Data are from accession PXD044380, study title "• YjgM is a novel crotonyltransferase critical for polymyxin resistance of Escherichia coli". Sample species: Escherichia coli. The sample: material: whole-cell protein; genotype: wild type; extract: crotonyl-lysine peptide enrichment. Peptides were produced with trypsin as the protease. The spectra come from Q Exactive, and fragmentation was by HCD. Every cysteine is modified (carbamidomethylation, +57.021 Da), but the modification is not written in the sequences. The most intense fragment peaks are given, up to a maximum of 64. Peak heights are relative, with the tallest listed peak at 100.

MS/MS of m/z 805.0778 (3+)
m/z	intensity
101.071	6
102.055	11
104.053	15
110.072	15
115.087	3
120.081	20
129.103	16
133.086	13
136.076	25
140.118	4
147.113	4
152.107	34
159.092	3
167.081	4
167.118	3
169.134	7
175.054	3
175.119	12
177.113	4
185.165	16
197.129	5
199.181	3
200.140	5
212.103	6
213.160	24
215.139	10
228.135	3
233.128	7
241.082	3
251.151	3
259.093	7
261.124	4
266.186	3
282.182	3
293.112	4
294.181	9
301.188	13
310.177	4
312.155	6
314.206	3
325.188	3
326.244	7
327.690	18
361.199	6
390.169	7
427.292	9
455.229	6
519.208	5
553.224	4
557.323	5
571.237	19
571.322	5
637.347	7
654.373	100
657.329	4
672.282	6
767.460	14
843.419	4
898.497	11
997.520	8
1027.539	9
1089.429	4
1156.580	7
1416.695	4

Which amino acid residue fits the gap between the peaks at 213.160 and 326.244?
The distance between the peaks is 113.084, which fits the residue mass of leucine or isoleucine (L/I), 113.084.

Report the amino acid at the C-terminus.
R (arginine).

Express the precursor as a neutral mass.
(m/z − 1.00728) × 3 = 2412.212 Da.

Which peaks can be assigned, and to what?
y1+ +R	175.119
y2+ +W	361.199
y3+ +K[Crotonyl]	557.323
y4+ +P	654.373
y4++	327.690
y5+ +I	767.460
y6+ +M	898.497
y7+ +E	1027.539
y8+ +E	1156.580
y10+ +PY	1416.695
b2+ +LV	213.160
b3+ +I	326.244
b4+ +T	427.292
b10+	997.520
y4-NH3+	637.347
a2+	185.165
int(PV-CO)	169.134
int(PV)	197.129
int(IT)	215.139
int(PY-CO)	233.128
int(EE-H2O)	241.082
int(EE)	259.093
int(PY)	261.124
int(PK[Crotonyl]-CO)	266.186
int(YE)	293.112
int(PK[Crotonyl])	294.181
int(PVD)	312.155
int(VIT)	314.206
int(PYE)	390.169
int(PYEE)	519.208
int(PVDGSD)	571.237
immonium E	102.055
immonium M	104.053
immonium Y	136.076
immonium W	159.092

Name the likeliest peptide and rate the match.
LVITPVDGSDPYEEMIPK[Crotonyl]WR (99%)

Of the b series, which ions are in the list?
b2, b3, b4 and b10.